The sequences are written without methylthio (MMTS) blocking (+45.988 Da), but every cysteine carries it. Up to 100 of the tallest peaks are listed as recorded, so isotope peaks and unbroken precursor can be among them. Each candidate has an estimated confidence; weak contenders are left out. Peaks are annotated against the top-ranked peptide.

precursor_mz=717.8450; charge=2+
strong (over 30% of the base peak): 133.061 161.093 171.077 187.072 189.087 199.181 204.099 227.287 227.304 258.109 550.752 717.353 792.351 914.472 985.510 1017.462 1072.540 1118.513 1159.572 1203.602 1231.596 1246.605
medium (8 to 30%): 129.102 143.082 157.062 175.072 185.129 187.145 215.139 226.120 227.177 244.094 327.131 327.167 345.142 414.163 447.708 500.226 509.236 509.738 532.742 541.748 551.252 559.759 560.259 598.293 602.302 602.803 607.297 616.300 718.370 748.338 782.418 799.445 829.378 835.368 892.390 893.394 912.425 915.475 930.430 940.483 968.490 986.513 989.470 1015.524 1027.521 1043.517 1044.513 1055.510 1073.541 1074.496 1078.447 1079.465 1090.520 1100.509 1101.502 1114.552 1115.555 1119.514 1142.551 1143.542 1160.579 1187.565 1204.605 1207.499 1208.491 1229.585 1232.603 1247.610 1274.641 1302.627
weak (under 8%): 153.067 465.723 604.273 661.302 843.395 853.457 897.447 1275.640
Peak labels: 133.061 (y1+) | 157.062 (int. SS-H2O) | 161.093 (a2+) | 171.077 (b2-H2O+) | 175.072 (int. SS) | 185.129 (int. LA) | 187.072 (y2-NH3+) | 187.145 (int. TL-CO) | 189.087 (b2+) | 204.099 (y2+) | 215.139 (int. TL) | 226.120 (int. PQ) | 258.109 (b3-H2O+) | 327.167 (int. PQT) | 345.142 (b4-H2O+) | 500.226 (b10-H2O++) | 509.236 (b10++) | 509.738 (b10++ isotope) | 550.752 (b11-H2O++) | 551.252 (b11-H2O++ isotope) | 559.759 (b11++) | 560.259 (b11++ isotope) | 607.297 (b12-H2O++) | 616.300 (b12++) | 782.418 (y7-NH3+) | 792.351 (b8+) | 799.445 (y7+) | 897.447 (y8-NH3+) | 914.472 (y8+) | 915.475 (y8+ isotope) | 968.490 (y9-NH3+) | 985.510 (y9+) | 986.513 (y9+ isotope) | 989.470 (a10+) | 1017.462 (b10+) | 1055.510 (y10-NH3+) | 1072.540 (y10+) | 1073.541 (y10+ isotope) | 1090.520 (a11+) | 1100.509 (b11-H2O+) | 1118.513 (b11+) | 1119.514 (b11+ isotope) | 1142.551 (y11-NH3+) | 1159.572 (y11+) | 1160.579 (y11+ isotope) | 1203.602 (a12+) | 1204.605 (a12+ isotope) | 1229.585 (y12-NH3+) | 1231.596 (b12+) | 1232.603 (b12+ isotope) | 1246.605 (y12+) | 1247.610 (y12+ isotope) | 1274.641 (a13+) | 1275.640 (a13+ isotope) | 1302.627 (b13+)
Peptide: TSSSSADRPQTLAN (99%)
Modifications: none | Molecular formula: C56H95N19O25 | Theoretical neutral mass: 1433.6746 Da | Mass error: +0.6 ppm | Share of listed intensity explained: 68% | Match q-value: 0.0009 | Precursor neutral mass: 1433.675 Da | Specificity: one end was not made by the enzyme

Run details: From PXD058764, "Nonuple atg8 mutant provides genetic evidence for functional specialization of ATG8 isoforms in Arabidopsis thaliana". Species of origin: Arabidopsis thaliana. Conditions of this sample: strain: Col-0; material: seedlings, 7-day-old; extract: streptavidin pull-down of biotinylated proteins, on-bead trypsin digest. Digestion enzyme: trypsin. Instrument = Orbitrap Exploris 480; fragmentation = HCD.